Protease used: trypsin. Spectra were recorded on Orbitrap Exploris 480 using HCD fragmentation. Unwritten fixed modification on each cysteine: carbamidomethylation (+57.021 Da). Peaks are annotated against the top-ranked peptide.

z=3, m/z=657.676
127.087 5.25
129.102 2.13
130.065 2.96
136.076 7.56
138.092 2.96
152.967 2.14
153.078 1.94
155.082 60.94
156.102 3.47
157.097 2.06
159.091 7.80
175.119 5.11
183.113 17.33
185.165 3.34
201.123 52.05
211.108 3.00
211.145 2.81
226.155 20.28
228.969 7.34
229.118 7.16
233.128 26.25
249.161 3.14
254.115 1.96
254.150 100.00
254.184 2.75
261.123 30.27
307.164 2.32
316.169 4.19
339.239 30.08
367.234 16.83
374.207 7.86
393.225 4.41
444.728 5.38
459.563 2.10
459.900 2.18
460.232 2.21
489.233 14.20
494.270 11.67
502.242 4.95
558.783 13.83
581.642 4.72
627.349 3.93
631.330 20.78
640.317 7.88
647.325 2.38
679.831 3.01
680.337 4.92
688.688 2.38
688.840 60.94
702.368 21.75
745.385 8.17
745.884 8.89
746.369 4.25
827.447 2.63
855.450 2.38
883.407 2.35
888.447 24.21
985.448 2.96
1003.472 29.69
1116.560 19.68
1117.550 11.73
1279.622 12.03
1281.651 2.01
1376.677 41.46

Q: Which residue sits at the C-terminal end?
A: That is arginine (R).

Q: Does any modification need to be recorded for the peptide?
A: The answer is no.

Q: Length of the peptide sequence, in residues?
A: A total of 17 residues.

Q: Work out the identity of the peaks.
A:
127.087 int(PG-CO)
129.102 int(GV-CO)
136.076 immonium Y
155.082 int(PG)
157.097 int(GV)
159.091 immonium W
175.119 y1
201.123 a2
211.108 b2-H2O
211.145 int(IP)
229.118 b2
233.128 int(PY-CO)
254.150 int(VPG)
261.123 int(PY)
307.164 y5-H2O²⁺
316.169 y5²⁺
367.234 int(PGVI)
374.207 int(IPY)
393.225 y3
444.728 y7²⁺
489.233 int(PYID)
494.270 y4
502.242 y8²⁺
558.783 y9²⁺
581.642 y15³⁺
627.349 int(PGVIPY)
631.330 y5
640.317 y10²⁺
679.831 y11-H2O²⁺
680.337 y11-H2O²⁺ 13C
688.840 y11²⁺
702.368 y6
745.385 y12²⁺
745.884 y12²⁺ 13C
888.447 y7
1003.472 y8
1116.560 y9
1279.622 y10
1376.677 y11

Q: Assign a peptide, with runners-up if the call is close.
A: EVPGVIPYIDWAHTFAR (0.99)